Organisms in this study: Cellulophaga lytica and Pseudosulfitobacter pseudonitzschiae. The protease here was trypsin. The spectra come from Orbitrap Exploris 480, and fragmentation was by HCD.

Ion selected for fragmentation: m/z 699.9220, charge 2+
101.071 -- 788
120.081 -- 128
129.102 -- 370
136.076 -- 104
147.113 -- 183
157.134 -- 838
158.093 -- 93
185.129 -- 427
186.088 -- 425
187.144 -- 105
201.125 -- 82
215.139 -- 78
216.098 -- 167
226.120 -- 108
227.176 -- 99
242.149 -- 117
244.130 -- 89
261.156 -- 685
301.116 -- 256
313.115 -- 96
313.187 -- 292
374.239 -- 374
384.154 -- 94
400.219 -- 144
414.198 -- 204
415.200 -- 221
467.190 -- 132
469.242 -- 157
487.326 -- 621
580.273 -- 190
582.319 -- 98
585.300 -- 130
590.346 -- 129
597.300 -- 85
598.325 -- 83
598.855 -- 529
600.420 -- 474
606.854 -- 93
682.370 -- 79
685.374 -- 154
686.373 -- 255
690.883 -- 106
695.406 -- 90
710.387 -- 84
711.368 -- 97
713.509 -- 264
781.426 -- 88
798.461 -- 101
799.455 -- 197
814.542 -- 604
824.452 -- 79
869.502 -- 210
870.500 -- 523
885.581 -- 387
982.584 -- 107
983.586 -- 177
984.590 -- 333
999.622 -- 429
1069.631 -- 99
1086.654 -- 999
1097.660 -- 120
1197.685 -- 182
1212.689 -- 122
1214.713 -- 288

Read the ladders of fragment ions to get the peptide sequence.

The precursor ion at m/z 699.9220 carries charge 2+, so its neutral mass is 1397.829 Da.

y ladder, read from the C-terminal end, beginning with water plus a proton (19.018):
y1 147.113: +128.095 = K
y2 261.156: +114.043 = N
y3 374.239: +113.083 = L/I
y4 487.326: +113.087 = L/I
y(n) 814.542: +327.216 = a gap (residues unknown)
y(n) 885.581: +71.039 = A
y(n) 999.622: +114.041 = N
y(n) 1086.654: +87.032 = S
y(n) 1214.713: +128.059 = Q
Subtract the last y ion from the whole peptide (MH+): 184.12 = a gap that could be A + L/I

b series, reading in from the N-terminus, initial value a proton (1.007):
b2 185.129: +184.122 = a gap that could be A + L/I
b3 313.187: +128.058 = Q
b4 400.219: +87.032 = S
b6 585.300: +185.081 = a gap that could be A + N, or G + Q

From these steps alone: (184.122 Da)QSNA(327.216 Da)LLNK. I and L are not distinguished.

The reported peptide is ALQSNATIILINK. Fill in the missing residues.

184.122 Da is AL, whose residues add up to 184.121.
327.216 Da is TII, whose residues add up to 327.216.
Its calculated mass is 1397.824 Da, and the precursor gives 1397.829.

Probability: 99%
Ion assignments:
y1 147.113
y2 261.156
y3 374.239
y4 487.326
y7 814.542
y8 885.581
y9 999.622
y10 1086.654
y11 1214.713
b2 185.129
b3 313.187
b4 400.219
b6 585.300
y1-H2O 129.102
y2-NH3 244.130
y10-NH3 1069.631
y11-NH3 1197.685
y11-H2O++ 598.855
b8-H2O 781.426
a2 157.134
int(NA-CO) 158.093
int(NA) 186.088
int(TI-CO) 187.144
int(TI) 215.139
int(QS) 216.098
int(II) 227.176
int(LQ) 242.149
immonium Q 101.071